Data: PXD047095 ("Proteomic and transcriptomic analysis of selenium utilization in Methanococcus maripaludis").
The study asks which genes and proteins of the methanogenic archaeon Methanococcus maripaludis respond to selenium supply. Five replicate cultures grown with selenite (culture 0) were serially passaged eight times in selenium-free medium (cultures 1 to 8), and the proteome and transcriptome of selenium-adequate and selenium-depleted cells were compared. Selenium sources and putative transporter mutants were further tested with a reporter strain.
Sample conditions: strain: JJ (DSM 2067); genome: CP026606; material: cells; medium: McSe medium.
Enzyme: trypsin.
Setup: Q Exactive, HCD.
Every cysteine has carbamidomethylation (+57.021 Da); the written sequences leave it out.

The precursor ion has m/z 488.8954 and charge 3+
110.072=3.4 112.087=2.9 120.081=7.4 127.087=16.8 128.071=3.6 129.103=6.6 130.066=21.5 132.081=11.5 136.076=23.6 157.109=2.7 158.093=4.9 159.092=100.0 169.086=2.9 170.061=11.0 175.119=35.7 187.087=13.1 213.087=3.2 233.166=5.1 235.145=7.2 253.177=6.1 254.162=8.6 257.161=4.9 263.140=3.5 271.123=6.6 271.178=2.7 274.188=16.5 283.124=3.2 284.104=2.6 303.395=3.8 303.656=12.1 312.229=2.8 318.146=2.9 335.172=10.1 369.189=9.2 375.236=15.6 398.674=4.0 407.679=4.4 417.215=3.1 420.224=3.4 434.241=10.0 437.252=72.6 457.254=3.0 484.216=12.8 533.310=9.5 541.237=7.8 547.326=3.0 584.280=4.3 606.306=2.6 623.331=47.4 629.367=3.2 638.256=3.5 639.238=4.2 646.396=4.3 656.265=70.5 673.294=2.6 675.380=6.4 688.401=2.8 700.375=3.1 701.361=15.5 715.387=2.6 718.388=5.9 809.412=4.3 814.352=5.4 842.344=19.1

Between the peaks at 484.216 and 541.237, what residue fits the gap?
Peak-to-peak difference 57.021; matches glycine (G), residue mass 57.021.

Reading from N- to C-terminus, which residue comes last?
It is arginine (R).

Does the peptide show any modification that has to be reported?
None to report.

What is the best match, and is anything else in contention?
RPDDGDWWYVR
Confidence in the match: 99%

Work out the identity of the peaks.
112.087	imm R-NH3
136.076	imm Y
157.109	y1-H2O
158.093	y1-NH3
159.092	imm W
175.119	y1
213.087	internal-PD
235.145	internal-YV-CO
254.162	b2
257.161	y2-NH3
263.140	internal-YV
271.123	b5²⁺
274.188	y2
303.656	y4-NH3²⁺
369.189	b3
420.224	y3-NH3
437.252	y3
484.216	b4
541.237	b5
606.306	y4-NH3
623.331	y4
638.256	b6-H2O
639.238	b6-NH3
656.265	b6
809.412	y5
814.352	a7
842.344	b7

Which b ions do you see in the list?
b2, b3, b4, b5, b6 and b7.